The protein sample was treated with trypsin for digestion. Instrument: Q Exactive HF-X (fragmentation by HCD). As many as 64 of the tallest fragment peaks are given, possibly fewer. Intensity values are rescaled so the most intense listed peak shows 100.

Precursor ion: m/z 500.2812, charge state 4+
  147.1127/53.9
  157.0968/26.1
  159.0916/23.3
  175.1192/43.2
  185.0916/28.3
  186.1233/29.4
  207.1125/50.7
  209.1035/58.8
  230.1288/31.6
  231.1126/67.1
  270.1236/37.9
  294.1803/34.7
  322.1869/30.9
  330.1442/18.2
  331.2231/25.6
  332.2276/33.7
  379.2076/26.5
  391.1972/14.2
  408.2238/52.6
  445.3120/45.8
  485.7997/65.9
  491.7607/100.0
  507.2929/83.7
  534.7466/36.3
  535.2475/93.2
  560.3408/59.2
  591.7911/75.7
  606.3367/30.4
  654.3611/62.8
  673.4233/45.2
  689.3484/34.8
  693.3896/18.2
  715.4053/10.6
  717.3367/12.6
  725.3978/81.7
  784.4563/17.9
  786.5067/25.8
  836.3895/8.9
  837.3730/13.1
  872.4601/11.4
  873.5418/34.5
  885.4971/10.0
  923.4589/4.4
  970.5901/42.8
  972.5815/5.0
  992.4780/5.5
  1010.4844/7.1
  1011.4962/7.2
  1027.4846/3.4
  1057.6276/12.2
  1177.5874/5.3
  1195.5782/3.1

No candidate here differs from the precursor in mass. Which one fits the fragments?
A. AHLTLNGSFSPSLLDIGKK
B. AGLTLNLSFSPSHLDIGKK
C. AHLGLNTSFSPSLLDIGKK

(C)
Looking at matched b and y ions, we get 12 for A, 5 for B and 14 for C.

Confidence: 99%
What each peak is:
y1	147.1127
y3	332.2276
y4	445.3120
y5	560.3408
y6	673.4233
y7	786.5067
y8	873.5418
y9	970.5901
y9++	485.7997
y10	1057.6276
b2	209.1035
b3	322.1869
b4	379.2076
b6	606.3367
b10-NH3	1011.4962
b12-NH3	1195.5782
Likely co-fragmented peptide: QFAFVNFK/2 at m/z 500.77, with y2 294.1803, y3 408.2238, y4 507.2929, y5 654.3611, y6 725.3978, y7 872.4601